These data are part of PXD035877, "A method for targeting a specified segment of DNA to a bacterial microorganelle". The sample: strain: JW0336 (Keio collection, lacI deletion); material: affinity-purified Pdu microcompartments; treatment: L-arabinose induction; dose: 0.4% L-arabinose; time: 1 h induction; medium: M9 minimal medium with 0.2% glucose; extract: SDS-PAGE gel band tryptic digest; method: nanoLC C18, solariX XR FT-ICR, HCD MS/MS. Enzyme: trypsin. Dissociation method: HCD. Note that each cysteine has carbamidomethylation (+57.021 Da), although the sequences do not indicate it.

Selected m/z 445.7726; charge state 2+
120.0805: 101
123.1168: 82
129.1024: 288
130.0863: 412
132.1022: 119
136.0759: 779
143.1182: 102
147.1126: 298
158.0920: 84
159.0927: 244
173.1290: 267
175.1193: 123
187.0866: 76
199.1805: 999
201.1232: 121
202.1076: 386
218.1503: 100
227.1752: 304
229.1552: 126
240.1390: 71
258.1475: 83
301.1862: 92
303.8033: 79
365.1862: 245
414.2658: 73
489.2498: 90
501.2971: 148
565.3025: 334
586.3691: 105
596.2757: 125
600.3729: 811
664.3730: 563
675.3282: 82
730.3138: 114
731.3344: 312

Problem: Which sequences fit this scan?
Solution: IIVSLM(ox)AK (confident, 99%)

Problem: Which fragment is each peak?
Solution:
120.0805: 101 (unassigned)
123.1168: 82 (unassigned)
129.1024: 288 (y(1)-18)
130.0863: 412 (y(1)-17)
132.1022: 119 (unassigned)
136.0759: 779 (unassigned)
143.1182: 102 (unassigned)
147.1126: 298 (y(1))
158.0920: 84 (unassigned)
159.0927: 244 (unassigned)
173.1290: 267 (unassigned)
175.1193: 123 (unassigned)
187.0866: 76 (unassigned)
199.1805: 999 (a(2))
201.1232: 121 (y(2)-17)
202.1076: 386 (unassigned)
218.1503: 100 (y(2))
227.1752: 304 (b(2))
229.1552: 126 (unassigned)
240.1390: 71 (unassigned)
258.1475: 83 (unassigned)
301.1862: 92 (y(3)-64)
303.8033: 79 (unassigned)
365.1862: 245 (y(3))
414.2658: 73 (unassigned)
489.2498: 90 (unassigned)
501.2971: 148 (unassigned)
565.3025: 334 (y(5))
586.3691: 105 (unassigned)
596.2757: 125 (unassigned)
600.3729: 811 (y(6)-64)
664.3730: 563 (y(6))
675.3282: 82 (unassigned)
730.3138: 114 (unassigned)
731.3344: 312 (unassigned)

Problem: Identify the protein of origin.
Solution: 3-dehydroquinate dehydratase (aroD, Q8X5X7), residues 18 to 25.

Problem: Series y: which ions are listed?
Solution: y1, y2, y3, y5 and y6.

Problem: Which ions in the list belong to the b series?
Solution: b2.

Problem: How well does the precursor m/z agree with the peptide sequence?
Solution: Expected m/z 445.7726; deviation 0.0 ppm.